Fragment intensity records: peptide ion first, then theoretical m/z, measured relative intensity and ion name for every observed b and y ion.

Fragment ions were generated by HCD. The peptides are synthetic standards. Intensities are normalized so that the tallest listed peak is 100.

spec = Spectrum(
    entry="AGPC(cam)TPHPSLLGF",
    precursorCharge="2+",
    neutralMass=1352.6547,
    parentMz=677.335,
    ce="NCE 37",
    peaks={129.066: (12, "b2"), 166.086: (100, "y1"), 223.108: (85, "y2"), 226.119: (12, "b3"), 336.192: (7, "y3"), 361.158: (4, "b7++"), 386.149: (2, "b4"), 449.276: (3, "y4"), 453.200: (7, "b9++"), 487.197: (4, "b5"), 613.305: (5, "y11++"), 633.361: (52, "y6"), 721.309: (22, "b7"), 770.420: (14, "y7"), 867.472: (26, "y8"), 905.393: (9, "b9"), 968.520: (16, "y9"), 1018.477: (23, "b10"), 1128.551: (18, "y10"), 1131.562: (13, "b11"), 1188.583: (8, "b12"), 1225.603: (4, "y11")}
)

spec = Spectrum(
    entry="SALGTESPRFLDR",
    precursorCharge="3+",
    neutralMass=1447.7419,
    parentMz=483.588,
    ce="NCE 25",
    peaks={159.076: (17, "b2"), 175.119: (6, "y1"), 272.160: (3, "b3"), 329.182: (1, "b4"), 402.230: (1, "y6++"), 445.746: (5, "y7++"), 510.267: (5, "y8++"), 560.791: (16, "y9++"), 589.302: (100, "y10++"), 645.844: (83, "y11++"), 681.362: (4, "y12++")}
)

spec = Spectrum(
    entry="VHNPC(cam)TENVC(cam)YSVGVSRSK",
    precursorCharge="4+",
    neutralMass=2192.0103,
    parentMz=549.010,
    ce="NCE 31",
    peaks={147.113: (6, "y1"), 224.619: (4, "b4++"), 234.145: (5, "y2"), 237.135: (50, "b2"), 304.634: (2, "b5++"), 317.188: (13, "y6++"), 351.178: (63, "b3"), 355.158: (2, "b6++"), 366.722: (6, "y7++"), 381.526: (2, "y10+++"), 390.246: (3, "y3"), 410.238: (10, "y8++"), 414.548: (5, "y11+++"), 419.679: (2, "b7++"), 448.230: (6, "b4"), 476.701: (5, "b8++"), 477.278: (33, "y4"), 491.769: (31, "y9++"), 526.235: (8, "b9++"), 571.785: (96, "y10++"), 576.346: (12, "y5"), 608.261: (25, "b5"), 621.319: (34, "y11++"), 633.368: (100, "y6"), 678.340: (63, "y12++"), 709.309: (13, "b6"), 732.436: (29, "y7"), 742.862: (16, "y13++"), 793.386: (16, "y14++"), 819.468: (54, "y8"), 838.351: (12, "b7"), 952.394: (16, "b8"), 982.532: (26, "y9"), 1051.463: (2, "b9"), 1142.562: (20, "y10")}
)

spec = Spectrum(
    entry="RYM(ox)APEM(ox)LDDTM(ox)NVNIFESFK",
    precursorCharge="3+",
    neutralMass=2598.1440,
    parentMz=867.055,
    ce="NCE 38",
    peaks={147.113: (65, "y1"), 294.181: (44, "y2"), 320.172: (13, "b2"), 381.213: (64, "y3"), 467.207: (23, "b3"), 510.256: (83, "y4"), 538.244: (100, "b4"), 657.324: (53, "y5"), 764.340: (90, "b6"), 770.408: (21, "y6"), 884.451: (44, "y7"), 911.375: (36, "b7"), 983.520: (17, "y8"), 1097.563: (17, "y9")}
)